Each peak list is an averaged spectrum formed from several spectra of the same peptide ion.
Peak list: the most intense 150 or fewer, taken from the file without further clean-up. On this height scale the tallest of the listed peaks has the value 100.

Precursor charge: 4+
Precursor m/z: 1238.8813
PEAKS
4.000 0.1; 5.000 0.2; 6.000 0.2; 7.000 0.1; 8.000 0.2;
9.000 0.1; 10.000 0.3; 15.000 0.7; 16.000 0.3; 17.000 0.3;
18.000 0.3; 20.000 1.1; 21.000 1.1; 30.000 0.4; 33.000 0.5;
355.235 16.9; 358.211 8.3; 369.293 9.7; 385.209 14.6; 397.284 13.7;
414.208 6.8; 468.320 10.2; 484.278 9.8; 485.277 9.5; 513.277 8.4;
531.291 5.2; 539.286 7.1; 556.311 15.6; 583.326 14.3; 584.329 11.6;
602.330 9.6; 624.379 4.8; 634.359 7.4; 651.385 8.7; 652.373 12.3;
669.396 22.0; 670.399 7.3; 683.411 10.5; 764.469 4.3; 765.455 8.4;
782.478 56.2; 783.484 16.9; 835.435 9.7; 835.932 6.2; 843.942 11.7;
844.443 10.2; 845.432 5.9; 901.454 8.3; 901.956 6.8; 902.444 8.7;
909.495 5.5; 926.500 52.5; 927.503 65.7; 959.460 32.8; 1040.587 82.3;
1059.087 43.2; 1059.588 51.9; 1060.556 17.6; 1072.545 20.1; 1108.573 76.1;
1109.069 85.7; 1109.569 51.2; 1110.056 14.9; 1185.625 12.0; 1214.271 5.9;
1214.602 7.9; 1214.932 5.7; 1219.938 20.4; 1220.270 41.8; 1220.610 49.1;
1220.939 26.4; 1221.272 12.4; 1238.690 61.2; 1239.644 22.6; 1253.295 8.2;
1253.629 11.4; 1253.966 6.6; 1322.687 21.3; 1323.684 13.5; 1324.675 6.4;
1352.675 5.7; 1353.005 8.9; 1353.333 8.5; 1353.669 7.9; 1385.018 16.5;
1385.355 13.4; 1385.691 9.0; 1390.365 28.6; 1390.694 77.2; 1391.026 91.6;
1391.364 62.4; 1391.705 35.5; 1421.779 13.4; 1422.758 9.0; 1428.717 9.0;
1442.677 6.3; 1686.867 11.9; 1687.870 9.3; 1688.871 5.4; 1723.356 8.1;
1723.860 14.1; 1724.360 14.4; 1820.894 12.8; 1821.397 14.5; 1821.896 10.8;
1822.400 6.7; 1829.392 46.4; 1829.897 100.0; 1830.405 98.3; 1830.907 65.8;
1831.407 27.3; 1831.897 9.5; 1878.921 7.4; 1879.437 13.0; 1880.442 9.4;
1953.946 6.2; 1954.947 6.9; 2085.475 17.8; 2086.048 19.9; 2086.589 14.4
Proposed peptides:
1) IAVASNIPSDIVPNC[Carbamidomethyl]TVVDLSGQILC[Carbamidomethyl]PGFIDQHVHLIGGGGEAGPTTR: fairly confident, 90%
Chemical formula: C215H347N61O69S2 | Monoisotopic mass: 4951.4961 Da | Matched intensity: 38% | Cleavages seen: 13 of 47 | Protein match: Isoaspartyl dipeptidase (iadA, P39377) | Residues: 36-83
Peak identities: 355.235 b4, 414.208 y9-H2O++, 513.277 y5-H2O, 531.291 y5, 539.286 b6-NH3, 556.311 b6, 602.330 y6, 651.385 b7-H2O, 652.373 b7-NH3, 669.396 b7, 670.399 b7 M+1, 835.435 y17-NH3++, 835.932 y17-NH3++ M+1, 843.942 y17++, 844.443 y17++ M+1, 901.454 y18++, 901.956 y18++ M+1, 902.444 y10, 959.460 y11, 1072.545 y12, 1108.573 y22++, 1109.069 y22++ M+1, 1109.569 y22++ M+2, 1110.056 y22++ M+3, 1185.625 y13, 1322.687 y14, 1323.684 y14 M+1, 1324.675 y14 M+2, 1428.717 y41+++, 1686.867 y17, 1687.870 y17 M+1, 1688.871 y17 M+2, 1829.392 y35-H2O++, 1829.897 y35-H2O++ M+1, 1830.405 y35-H2O++ M+2, 1830.907 y35-H2O++ M+3

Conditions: Sampled organism(s): Escherichia coli. Fragmentation = HCD.